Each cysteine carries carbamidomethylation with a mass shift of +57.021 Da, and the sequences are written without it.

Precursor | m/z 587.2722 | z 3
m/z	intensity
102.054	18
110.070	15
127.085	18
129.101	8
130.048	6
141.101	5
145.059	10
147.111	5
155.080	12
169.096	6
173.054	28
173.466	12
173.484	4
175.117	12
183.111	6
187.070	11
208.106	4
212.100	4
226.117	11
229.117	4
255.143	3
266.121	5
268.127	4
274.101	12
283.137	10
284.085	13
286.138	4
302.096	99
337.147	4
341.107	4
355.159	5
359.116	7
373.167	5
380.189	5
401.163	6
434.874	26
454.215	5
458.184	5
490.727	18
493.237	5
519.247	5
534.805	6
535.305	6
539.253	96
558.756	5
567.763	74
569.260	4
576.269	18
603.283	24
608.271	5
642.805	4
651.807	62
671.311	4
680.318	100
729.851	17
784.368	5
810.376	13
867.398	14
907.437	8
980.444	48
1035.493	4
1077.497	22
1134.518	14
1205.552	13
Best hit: DGEVGPAGPP(+15.99)GPHGSAGER 0.90
Mods: oxidation on P10; Chemical formula: C72H110N24O28; Theoretical neutral mass: 1758.7921 Da; Error: +1.5 ppm; Neutral mass: 1758.795 Da; Order not fixed by the main ion series: D1-G2, P12-H13, S15-E18
Fragment assignments:
102.054	18	imm. E
110.070	15	imm. H
127.085	18	GP-CO internal
129.101	8	n/a
130.048	6	n/a
141.101	5	PA-CO internal
145.059	10	a2
147.111	5	n/a
155.080	12	GP internal
169.096	6	PA internal
173.054	28	b2
173.466	12	n/a
173.484	4	n/a
175.117	12	y1
183.111	6	n/a
187.070	11	GE internal
208.106	4	n/a
212.100	4	n/a
226.117	11	GPA internal
229.117	4	EV internal
255.143	3	n/a
266.121	5	n/a
268.127	4	GPP(+15.99) internal
274.101	12	a3
283.137	10	GPAG internal
284.085	13	b3-H2O
286.138	4	GEV internal
302.096	99	b3
337.147	4	n/a
341.107	4	n/a
355.159	5	n/a
359.116	7	n/a
373.167	5	a4
380.189	5	n/a
401.163	6	b4
434.874	26	n/a
454.215	5	n/a
458.184	5	b5
490.727	18	y10++
493.237	5	PAGPP(+15.99)G internal
519.247	5	y5
534.805	6	n/a
535.305	6	n/a
539.253	96	y11++
558.756	5	y12-H2O++
567.763	74	y12++
569.260	4	n/a
576.269	18	y6
603.283	24	y13++
608.271	5	n/a
642.805	4	y14-H2O++
651.807	62	y14++
671.311	4	y15-H2O++
680.318	100	y15++
729.851	17	y16++
784.368	5	n/a
810.376	13	y8
867.398	14	y9
907.437	8	n/a
980.444	48	y10
1035.493	4	n/a
1077.497	22	y11
1134.518	14	y12
1205.552	13	y13

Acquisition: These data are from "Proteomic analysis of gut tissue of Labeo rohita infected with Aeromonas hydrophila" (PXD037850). Taxonomy: Labeo rohita. The sample: material: intestine tissue; treatment: vehicle (PBS injection); time: 48 hours post infection. Proteolysis was carried out with trypsin. Acquired on Orbitrap Fusion with HCD.